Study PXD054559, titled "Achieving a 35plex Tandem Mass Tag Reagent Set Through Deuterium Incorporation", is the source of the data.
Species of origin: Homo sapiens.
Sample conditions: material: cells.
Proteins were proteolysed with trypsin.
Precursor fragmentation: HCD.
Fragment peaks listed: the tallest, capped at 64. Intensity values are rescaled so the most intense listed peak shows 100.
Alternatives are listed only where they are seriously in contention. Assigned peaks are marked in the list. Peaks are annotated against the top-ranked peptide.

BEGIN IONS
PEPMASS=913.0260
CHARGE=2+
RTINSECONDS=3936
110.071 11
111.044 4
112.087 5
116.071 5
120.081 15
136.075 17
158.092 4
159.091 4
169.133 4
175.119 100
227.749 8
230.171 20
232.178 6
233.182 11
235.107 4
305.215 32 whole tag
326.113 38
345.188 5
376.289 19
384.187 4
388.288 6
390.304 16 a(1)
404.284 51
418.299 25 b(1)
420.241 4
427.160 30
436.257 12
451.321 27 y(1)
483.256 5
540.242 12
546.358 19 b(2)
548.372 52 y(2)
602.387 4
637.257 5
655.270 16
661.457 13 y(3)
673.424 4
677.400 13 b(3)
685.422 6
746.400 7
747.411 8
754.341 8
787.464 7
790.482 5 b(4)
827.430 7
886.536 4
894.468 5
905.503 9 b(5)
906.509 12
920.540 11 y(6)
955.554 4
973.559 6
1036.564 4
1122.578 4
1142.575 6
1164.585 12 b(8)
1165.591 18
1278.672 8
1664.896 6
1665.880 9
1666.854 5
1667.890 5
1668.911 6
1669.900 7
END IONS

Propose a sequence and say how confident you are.
[+304.2071]-IQMIN[+0.9840]GSDLPK[+304.2071]
How sure: 0.99